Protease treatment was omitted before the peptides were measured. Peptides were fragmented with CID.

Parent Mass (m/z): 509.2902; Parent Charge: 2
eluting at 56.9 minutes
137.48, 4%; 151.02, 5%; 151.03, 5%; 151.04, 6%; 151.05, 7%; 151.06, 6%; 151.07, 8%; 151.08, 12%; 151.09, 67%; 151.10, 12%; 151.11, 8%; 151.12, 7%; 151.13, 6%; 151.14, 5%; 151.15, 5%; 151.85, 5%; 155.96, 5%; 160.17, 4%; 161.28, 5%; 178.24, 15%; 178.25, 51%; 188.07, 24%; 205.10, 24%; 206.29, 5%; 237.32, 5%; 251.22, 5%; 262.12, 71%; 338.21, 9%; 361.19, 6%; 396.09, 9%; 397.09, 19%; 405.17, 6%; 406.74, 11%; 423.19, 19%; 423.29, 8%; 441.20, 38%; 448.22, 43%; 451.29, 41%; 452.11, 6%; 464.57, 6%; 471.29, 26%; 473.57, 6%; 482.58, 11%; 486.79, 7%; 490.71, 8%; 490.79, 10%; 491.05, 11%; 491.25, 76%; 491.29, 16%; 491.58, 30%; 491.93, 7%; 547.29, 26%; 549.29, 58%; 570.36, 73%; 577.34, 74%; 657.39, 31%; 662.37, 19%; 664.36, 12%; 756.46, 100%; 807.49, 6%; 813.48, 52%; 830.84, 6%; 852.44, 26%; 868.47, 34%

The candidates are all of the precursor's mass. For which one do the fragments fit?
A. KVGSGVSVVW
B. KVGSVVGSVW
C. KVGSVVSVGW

Select C (KVGSVVSVGW). b and y ion matches: 2 for A, 6 for B and 10 for C.

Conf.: 99%
Assigned peaks: y(1) 205.10, y(2) 262.12, y(3) 361.19, y(4) 448.22, b(5) 471.29, y(5) 547.29, b(6) 570.36, b(7) 657.39, b(8) 756.46, b(9) 813.48
Probable second peptide in the scan: KTFSISSTF (2+, m/z 509.27): y(4) 441.20, b(5) 577.34, b(6) 664.36, b(8) 852.44